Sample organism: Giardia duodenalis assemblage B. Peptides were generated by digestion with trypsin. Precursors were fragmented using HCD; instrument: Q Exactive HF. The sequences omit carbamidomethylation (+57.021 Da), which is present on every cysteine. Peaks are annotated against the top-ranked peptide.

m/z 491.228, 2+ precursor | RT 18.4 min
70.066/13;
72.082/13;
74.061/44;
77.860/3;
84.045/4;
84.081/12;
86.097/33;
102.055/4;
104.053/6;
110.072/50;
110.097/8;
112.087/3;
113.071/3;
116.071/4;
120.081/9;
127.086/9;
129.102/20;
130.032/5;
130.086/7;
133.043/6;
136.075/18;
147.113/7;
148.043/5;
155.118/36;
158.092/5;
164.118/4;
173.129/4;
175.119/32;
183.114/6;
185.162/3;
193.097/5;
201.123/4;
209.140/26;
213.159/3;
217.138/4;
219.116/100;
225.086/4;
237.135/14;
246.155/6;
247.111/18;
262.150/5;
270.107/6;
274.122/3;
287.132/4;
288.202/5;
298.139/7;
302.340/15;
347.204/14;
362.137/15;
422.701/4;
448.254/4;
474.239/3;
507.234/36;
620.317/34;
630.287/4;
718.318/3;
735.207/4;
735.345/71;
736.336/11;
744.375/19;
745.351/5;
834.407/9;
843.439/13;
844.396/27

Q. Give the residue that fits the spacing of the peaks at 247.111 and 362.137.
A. Subtraction gives 115.026, which matches the residue mass of aspartate (D) (115.027).

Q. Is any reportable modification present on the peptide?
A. Yes (oxidation on M1).

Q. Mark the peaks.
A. 72.082 (V immonium) | 74.061 (T immonium) | 86.097 (L/I immonium) | 104.053 (M immonium) | 112.087 (R-17 immonium) | 133.043 (C(cam) immonium) | 158.092 (y1-17) | 175.119 (y1) | 183.114 (b2-64) | 219.116 (a2) | 246.155 (y2) | 247.111 (b2) | 274.122 (internal-IC) | 298.139 (b3-64) | 347.204 (y3) | 362.137 (b3) | 507.234 (y4) | 620.317 (y5) | 718.318 (y6-17) | 735.345 (y6) | 834.407 (y7)

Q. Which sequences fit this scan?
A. M[Oxidation]VDICTAR (0.99)

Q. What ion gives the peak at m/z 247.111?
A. m/z 247.111 represents b2, namely the first 2 residues (MV), charge 1+.

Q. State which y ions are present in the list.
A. y1, y2, y3, y4, y5, y6 and y7.